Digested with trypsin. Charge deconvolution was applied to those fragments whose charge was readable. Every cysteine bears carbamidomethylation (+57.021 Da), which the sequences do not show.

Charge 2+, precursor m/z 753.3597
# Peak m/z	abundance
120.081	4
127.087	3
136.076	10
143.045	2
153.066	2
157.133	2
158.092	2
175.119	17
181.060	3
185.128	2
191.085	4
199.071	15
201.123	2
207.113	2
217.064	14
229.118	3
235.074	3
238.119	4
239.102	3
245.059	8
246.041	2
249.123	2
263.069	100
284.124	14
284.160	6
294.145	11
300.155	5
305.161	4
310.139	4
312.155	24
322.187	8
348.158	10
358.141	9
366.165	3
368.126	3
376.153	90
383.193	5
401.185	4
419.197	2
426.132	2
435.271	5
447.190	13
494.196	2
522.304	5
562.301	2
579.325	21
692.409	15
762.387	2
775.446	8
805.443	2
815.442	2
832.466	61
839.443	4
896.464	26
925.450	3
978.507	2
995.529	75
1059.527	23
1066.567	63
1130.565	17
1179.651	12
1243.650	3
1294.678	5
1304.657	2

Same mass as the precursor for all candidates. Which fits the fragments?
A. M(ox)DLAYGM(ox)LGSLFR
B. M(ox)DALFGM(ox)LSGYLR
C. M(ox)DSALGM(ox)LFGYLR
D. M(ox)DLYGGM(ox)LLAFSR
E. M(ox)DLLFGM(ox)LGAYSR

Which one? A, M(ox)DLAYGM(ox)LGSLFR. The number of matched b and y ions is 14 for A, 5 for B, 3 for C, 5 for D and 5 for E.

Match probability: 0.99
Assigned peaks: 175.119 is y(1), 322.187 is y(2), 435.271 is y(3), 522.304 is y(4), 579.325 is y(5), 692.409 is y(6), 839.443 is y(7), 896.464 is y(8), 1059.527 is y(9), 1130.565 is y(10), 1243.650 is y(11), 263.069 is b(2), 376.153 is b(3), 447.190 is b(4), 158.092 is y(1)-NH3, 305.161 is y(2)-NH3, 562.301 is y(5)-NH3, 775.446 is y(7)-CH4SO, 832.466 is y(8)-CH4SO, 995.529 is y(9)-CH4SO, 1066.567 is y(10)-CH4SO, 1179.651 is y(11)-CH4SO, 1294.678 is y(12)-CH4SO, 199.071 is b(2)-CH4SO, 245.059 is b(2)-H2O, 312.155 is b(3)-CH4SO, 358.141 is b(3)-H2O, 383.193 is b(4)-CH4SO, 235.074 is a(2), 348.158 is a(3), 419.197 is a(4), 157.133 is internal LA-CO, 185.128 is internal LA, 201.123 is internal SL, 229.118 is internal DL, 300.155 is internal DLA, 368.126 is internal YGM(ox), 120.081 is Imm-F, 136.076 is Imm-Y